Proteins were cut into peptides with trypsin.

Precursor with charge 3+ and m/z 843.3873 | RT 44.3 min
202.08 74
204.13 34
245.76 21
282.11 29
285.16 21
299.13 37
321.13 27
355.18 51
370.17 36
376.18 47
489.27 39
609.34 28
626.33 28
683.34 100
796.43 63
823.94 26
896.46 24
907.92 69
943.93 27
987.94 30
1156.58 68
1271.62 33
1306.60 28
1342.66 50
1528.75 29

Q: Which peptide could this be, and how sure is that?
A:
1. SNPAWSAGGGDWADSSSVLGHLGDGK (99%)

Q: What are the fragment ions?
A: b2 (202.08), y2 (204.13), b3-NH3 (282.11), b3 (299.13), internal PAW (355.18), b4 (370.17), y4 (376.18), y5 (489.27), y6 (626.33), y7 (683.34), y8 (796.43), y19 2+ (907.92), y12 (1156.58), y13 (1271.62), y14 (1342.66), y15 (1528.75)

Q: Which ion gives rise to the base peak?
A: The signal at m/z 683.34 is annotated y7: the last 7 residues (GHLGDGK), charge 1+.

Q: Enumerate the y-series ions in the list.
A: y2, y4, y5, y6, y7, y8, y12, y13, y14, y15 and y19.